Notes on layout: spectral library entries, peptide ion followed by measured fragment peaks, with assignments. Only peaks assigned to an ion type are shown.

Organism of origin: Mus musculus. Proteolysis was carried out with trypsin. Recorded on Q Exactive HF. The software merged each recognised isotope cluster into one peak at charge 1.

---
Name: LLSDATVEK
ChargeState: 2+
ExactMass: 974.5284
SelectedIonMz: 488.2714
mz_values: [147.113, 173.129, 199.180, 201.123, 203.066, 227.175, 229.118, 258.145, 274.103, 276.155, 375.151, 375.223, 476.272, 547.308, 662.335, 731.355, 749.367, 844.437, 862.450]
intensity_values: [31, 20, 550, 36, 29, 149, 16, 72, 19, 86, 65, 43, 51, 145, 84, 29, 999, 31, 196]
label: ["y1", "int(LS-28)", "a2", "int(LS)", "int(SD)", "b2", "int(VE)", "y2-18", "int(SDA)", "y2", "int(SDAT)", "y3", "y4", "y5", "y6", "y7-18", "y7", "y8-18", "y8"]
P(correct): 0.99